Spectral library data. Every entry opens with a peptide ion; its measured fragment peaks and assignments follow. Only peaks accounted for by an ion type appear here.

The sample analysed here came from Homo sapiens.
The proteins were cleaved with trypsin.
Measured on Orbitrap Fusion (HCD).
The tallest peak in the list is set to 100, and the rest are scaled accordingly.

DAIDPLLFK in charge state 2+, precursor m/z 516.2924
120.080 5 imm. F
129.101 6 y_1-H2O
130.086 2 y_1-NH3
147.112 9 y_1
159.077 50 a_2
183.149 4 PL-CO internal
187.071 18 b_2
201.122 6 ID-CO internal
211.145 16 PL internal
229.118 9 ID internal
261.157 3 LF internal
294.181 22 y_2
300.154 4 b_3
309.205 7 y_5++
324.227 13 PLL internal
326.171 24 IDP internal
407.265 20 y_3
439.255 20 IDPL internal
471.296 6 PLLF internal
520.351 6 y_4
617.403 100 y_5
732.430 31 y_6
845.513 15 y_7
Probability: 99%

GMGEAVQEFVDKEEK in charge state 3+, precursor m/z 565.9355
120.081 39 imm. F
129.102 44 y_1-H2O
130.086 10 y_1-NH3
147.112 23 y_1
161.074 100 a_2
189.070 24 b_2
258.109 88 GEA internal
258.142 17 y_2-H2O
276.156 22 y_2
300.154 19 EAV internal
533.294 27 y_4
567.773 35 y_9-NH3++
576.287 13 y_9++
648.321 30 y_5
661.337 25 y_11++
747.391 48 y_6
754.367 44 y_13++
894.448 61 y_7
1005.486 21 y_8-H2O
1023.499 71 y_8
1134.533 31 y_9-NH3
1135.538 33 y_9-NH3 13C
1151.548 49 y_9
Probability: 99%